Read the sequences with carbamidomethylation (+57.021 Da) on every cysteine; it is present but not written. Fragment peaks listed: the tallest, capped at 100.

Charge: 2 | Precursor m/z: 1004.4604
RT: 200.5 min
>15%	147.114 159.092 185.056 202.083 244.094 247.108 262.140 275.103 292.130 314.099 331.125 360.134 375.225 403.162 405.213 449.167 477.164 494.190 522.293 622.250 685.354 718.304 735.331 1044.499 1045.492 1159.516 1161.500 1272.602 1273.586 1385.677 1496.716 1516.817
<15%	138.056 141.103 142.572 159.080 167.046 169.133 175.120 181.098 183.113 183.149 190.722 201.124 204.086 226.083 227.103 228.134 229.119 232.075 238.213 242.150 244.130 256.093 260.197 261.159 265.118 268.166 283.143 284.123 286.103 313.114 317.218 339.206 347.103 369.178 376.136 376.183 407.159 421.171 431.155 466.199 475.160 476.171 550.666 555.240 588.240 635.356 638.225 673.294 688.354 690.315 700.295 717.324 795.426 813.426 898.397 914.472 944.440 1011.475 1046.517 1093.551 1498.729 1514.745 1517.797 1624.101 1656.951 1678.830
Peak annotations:
147.114 y(1) +K
262.140 y(2) +D
375.225 y(3) +L
522.293 y(4) +F
685.354 y(5) +Y
813.426 y(6) +Q
1044.499 y(8) +CA
1159.516 y(9) +D
1272.602 y(10) +I
1385.677 y(11) +L
202.083 b(2) +SN
331.125 b(3) +E
494.190 b(4) +Y
622.250 b(5) +Q
735.331 b(6) +L
244.130 y(2)-18
1496.716 y(12)-17
185.056 b(2)-17
313.114 b(3)-18
314.099 b(3)-17
476.171 b(4)-18
477.164 b(4)-17
717.324 b(6)-18
718.304 b(6)-17
201.124 int ID-28
226.083 int NE-18
229.119 int ID
232.075 int CA
242.150 int QL
244.094 int NE
261.159 int FL
292.130 int YQ
347.103 int DCA
360.134 int CAQ
403.162 int EYQ-18
405.213 int YQL
407.159 int NEY
421.171 int EYQ
475.160 int DCAQ
Suggested sequence: SNEYQLIDCAQYFLDK selected as M+1
Assignment confidence: probable
Mods: only the fixed ones
Monoisotopic mass: 2005.9091 Da
Order not fixed by the main ion series: S1-N2, C9-A10

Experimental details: Source species: Homo sapiens. Experimental condition: material: colon mucosa biopsy; clinical group: rheumatoid arthritis, gastrointestinal healthy; method: label-free LC-MS/MS, Q Exactive Plus, positive DDA. Digestion of the proteins employed trypsin. Fragmentation used: HCD.